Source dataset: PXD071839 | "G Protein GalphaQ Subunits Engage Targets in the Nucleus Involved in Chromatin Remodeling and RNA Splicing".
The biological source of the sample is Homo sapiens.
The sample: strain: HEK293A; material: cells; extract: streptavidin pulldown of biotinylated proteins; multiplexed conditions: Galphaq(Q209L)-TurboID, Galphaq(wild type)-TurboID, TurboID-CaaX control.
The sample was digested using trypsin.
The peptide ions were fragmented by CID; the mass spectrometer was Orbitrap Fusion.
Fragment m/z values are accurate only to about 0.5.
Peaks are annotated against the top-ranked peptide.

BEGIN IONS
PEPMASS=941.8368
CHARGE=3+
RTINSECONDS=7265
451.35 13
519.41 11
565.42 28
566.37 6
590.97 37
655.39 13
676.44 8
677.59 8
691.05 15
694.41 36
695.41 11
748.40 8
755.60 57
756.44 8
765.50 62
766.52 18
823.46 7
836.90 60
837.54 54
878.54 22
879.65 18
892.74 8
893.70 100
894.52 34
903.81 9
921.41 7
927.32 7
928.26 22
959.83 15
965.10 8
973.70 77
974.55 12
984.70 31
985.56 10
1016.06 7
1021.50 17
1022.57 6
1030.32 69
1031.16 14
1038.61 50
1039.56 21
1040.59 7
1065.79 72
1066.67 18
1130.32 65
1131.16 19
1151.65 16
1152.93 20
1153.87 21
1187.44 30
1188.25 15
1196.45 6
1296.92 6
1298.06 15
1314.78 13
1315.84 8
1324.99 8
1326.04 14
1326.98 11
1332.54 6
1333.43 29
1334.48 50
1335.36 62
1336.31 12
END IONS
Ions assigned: {"451.35": "y1", "519.41": "b2", "565.42": "y2", "566.37": "y2 isotope", "590.97": "b5 2+", "655.39": "b6 2+", "676.44": "y3-H2O", "691.05": "b7 2+", "694.41": "y3", "695.41": "y3 isotope", "748.40": "y4-NH3", "755.60": "b8 2+", "765.50": "y4", "766.52": "y4 isotope", "836.90": "b9 2+", "878.54": "y5", "893.70": "b10 2+", "973.70": "b11 2+", "1030.32": "b12 2+", "1038.61": "y6", "1039.56": "y6 isotope", "1065.79": "b13 2+ or b4", "1130.32": "b14 2+", "1151.65": "y7", "1187.44": "b15 2+", "1314.78": "y8", "1315.84": "y8 isotope"}
Ranking:
  (tmtpro)-VDK(tmtpro)NDEAEYIC(cam)IAENK(tmtpro) 99%
PTMs: a TMTpro tag on the N-terminus, a TMTpro tag on K3, carbamidomethylation on C11 and a TMTpro tag on K16
Molecular formula: C104[13C]21H202N24[15N]6O40S
Calculated mass: 2822.4942 Da
Intensity explained: 60%
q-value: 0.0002